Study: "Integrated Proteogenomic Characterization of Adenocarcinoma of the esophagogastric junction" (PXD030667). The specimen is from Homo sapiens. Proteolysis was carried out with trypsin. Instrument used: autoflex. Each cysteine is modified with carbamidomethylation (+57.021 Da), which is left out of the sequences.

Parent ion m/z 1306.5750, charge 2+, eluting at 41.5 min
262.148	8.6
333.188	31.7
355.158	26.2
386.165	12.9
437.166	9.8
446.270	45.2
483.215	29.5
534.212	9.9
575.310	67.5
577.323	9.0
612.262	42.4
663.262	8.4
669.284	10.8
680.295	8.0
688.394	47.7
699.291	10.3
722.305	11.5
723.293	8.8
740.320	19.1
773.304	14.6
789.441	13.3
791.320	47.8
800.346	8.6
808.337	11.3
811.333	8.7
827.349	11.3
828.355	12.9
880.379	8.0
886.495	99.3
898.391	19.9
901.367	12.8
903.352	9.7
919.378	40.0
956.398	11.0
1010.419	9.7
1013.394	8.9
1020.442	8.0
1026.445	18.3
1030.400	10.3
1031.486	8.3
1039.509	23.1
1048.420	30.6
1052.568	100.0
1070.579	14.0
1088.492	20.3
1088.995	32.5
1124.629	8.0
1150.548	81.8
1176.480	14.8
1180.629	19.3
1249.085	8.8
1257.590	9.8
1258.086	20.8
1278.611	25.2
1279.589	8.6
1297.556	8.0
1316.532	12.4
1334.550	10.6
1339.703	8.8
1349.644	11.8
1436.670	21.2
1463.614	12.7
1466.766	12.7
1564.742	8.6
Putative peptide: GYSEPEQQEGASAGAPS(+79.97)PTLELASR
Assignment confidence: almost certain
Modified residues: phosphorylation on S17; Calculated monoisotopic mass: 2611.1439 Da; Backbone bonds with an ion: 17 of 24; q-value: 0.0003; Protein: BTB/POZ domain-containing protein KCTD12 (KCTD12, Q96CX2); Species: Homo sapiens; Peptide ends: one end was not made by the enzyme
Peak annotations: [(1052.568, "y10-H3PO4"), (886.495, "y8"), (1150.548, "y10"), (575.310, "y5"), (791.320, "b7"), (688.394, "y6"), (446.270, "y4"), (612.262, "internal-PEQQE"), (919.378, "b8"), (1088.995, "y21²⁺+i"), (333.188, "y3"), (1048.420, "b9"), (483.215, "internal-PEQQ"), (355.158, "internal-PEQ"), (1278.611, "y12"), (1039.509, "y21-H3PO4²⁺"), (1436.670, "y14"), (1258.086, "precursor-H3PO4²⁺+i"), (1088.492, "y21²⁺"), (1180.629, "y12-H3PO4"), (1176.480, "b11"), (773.304, "b7-H2O"), (789.441, "y7"), (386.165, "internal-EQQ"), (901.367, "b8-H2O"), (1466.766, "y16-H3PO4"), (1316.532, "b13-H2O"), (1349.644, "y13"), (669.284, "internal-PEQQEG"), (1334.550, "b13"), (1030.400, "b9-H2O"), (534.212, "b5"), (1257.590, "precursor-H3PO4²⁺"), (437.166, "b4"), (1564.742, "y16"), (262.148, "y2"), (663.262, "b6"), (1297.556, "precursor-H2O²⁺")]